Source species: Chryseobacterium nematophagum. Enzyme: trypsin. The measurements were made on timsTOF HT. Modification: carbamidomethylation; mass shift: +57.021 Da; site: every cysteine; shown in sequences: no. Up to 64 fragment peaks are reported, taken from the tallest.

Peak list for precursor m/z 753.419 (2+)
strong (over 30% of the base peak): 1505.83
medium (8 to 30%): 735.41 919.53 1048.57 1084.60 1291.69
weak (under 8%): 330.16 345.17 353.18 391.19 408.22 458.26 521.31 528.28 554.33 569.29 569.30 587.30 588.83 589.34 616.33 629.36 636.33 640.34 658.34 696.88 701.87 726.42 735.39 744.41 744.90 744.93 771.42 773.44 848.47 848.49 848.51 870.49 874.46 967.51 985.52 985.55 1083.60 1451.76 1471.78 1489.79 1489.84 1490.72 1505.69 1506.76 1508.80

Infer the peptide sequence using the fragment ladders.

The neutral mass calculated from the precursor m/z 753.419 and charge 2+ is 1504.823 Da.

The y series goes from the C-terminus, and its starting value is water plus a proton (19.018):
y? 408.22: +389.20 = residues not identified by this step
y? 521.31: +113.09 = L/I
y? 636.33: +115.02 = D
y? 735.41: +99.08 = V
y? 848.49: +113.08 = L/I
y? 919.53: +71.04 = A
y? 1048.57: +129.04 = E
y? 1291.69: +243.12 = a gap, perhaps D + K, or G + W, or R + S
From the end of the y ladder to the whole peptide (MH+): 214.14 = a gap, perhaps L/I + T

b ions, from the N-terminus, starting at a proton (1.007):
b? 330.16: +329.15 = residues not identified by this step
b? 458.26: +128.10 = K
b? 587.30: +129.04 = E
b? 658.34: +71.04 = A
b? 771.42: +113.08 = L/I
b? 870.49: +99.07 = V
b? 985.52: +115.03 = D

From b 330.16, y 1291.69 and the neutral mass: 115.01 = D

Result: (214.14 Da)DKEALVDL(389.20 Da), incomplete where a mass is shown. Mass does not tell L from I, so L stands for either.

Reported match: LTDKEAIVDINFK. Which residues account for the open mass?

214.14 Da is LT, whose residues add up to 214.132.
389.20 Da is NFK, whose residues add up to 389.206.
The peptide's calculated mass is 1504.814 Da.

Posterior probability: 99%
Peak annotations: {"1505.83": "parent", "1048.57": "y9", "735.41": "y6", "1291.69": "y11", "919.53": "y8", "636.33": "y5", "658.34": "b6", "744.41": "parent-H2O++", "587.30": "b5", "521.31": "y4", "771.42": "b7", "848.49": "y7", "696.88": "y12++", "408.22": "y3", "985.52": "b9", "744.90": "parent-NH3++", "589.34": "y10++ 13C", "870.49": "b8", "458.26": "b4", "588.83": "y10++", "569.29": "b5-H2O", "330.16": "b3", "391.19": "y3-NH3", "967.51": "b9-H2O"}